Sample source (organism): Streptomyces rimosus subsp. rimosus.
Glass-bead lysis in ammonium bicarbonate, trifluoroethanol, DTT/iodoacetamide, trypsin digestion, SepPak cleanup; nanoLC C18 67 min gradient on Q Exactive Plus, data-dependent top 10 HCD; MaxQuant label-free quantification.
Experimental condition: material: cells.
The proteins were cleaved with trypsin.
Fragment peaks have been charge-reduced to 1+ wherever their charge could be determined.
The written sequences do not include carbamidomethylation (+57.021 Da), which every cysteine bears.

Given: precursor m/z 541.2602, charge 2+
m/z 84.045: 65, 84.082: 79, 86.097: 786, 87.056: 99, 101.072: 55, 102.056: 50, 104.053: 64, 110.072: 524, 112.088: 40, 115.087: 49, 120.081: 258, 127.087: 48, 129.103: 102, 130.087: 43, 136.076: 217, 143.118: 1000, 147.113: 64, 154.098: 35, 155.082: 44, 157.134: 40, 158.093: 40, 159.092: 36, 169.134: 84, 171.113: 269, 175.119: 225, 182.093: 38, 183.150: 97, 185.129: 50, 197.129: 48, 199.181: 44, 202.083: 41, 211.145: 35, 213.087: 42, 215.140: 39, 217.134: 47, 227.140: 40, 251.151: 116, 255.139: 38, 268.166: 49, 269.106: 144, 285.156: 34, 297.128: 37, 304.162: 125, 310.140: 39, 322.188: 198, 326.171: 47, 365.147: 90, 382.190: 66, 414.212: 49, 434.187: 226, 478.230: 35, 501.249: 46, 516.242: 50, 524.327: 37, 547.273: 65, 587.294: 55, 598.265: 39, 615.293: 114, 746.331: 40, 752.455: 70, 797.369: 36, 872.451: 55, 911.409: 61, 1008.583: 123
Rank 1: AVNSYLHMF - 0.55
Ion assignments:
Imm-L/I 86.097
Imm-N 87.056
Imm-M 104.053
Imm-H 110.072
Imm-F 120.081
Imm-Y 136.076
a2 143.118
b2 171.113
NS internal 202.083
LH internal 251.151
HM internal 269.106
b3 285.156
y2 297.128
NSY internal 365.147
LHM internal 382.190
YLH internal 414.212
y3 434.187
NSYL internal 478.230
SYLH internal 501.249
y4 547.273
y6 797.369
y7 911.409